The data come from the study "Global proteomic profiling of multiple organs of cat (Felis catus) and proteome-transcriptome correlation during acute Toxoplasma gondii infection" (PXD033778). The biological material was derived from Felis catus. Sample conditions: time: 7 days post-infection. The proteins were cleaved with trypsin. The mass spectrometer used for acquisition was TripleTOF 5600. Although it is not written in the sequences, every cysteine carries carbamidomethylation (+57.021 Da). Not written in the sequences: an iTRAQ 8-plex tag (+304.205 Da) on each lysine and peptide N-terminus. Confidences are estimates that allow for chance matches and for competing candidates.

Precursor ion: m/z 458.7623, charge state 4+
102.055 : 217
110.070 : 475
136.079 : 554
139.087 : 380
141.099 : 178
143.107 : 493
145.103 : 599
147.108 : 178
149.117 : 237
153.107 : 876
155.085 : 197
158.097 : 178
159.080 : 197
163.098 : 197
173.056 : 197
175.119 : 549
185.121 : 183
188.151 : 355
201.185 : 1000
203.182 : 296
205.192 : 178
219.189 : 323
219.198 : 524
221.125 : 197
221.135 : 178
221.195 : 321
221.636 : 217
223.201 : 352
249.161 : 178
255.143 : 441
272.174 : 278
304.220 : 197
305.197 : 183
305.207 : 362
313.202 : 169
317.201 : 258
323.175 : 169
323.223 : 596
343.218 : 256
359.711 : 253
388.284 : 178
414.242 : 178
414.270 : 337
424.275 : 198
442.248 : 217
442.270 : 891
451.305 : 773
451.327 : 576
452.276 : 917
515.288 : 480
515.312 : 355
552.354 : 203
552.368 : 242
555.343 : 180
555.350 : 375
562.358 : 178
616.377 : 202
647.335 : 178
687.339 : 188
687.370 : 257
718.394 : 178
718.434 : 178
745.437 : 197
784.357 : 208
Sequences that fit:
1) FFKNGDTAAPR (confidence 99%)
Precursor mass error: -0.1 ppm
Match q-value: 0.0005
Organism: Felis catus
Neutral mass: 1831.020 Da
Identified fragments: 452.276 -> b1, 175.119 -> y1, 515.288 -> y5, 255.143 -> y2-17, 272.174 -> y2, 784.357 -> y8-17, 424.275 -> a1, 687.339 -> y7, 414.242 -> y4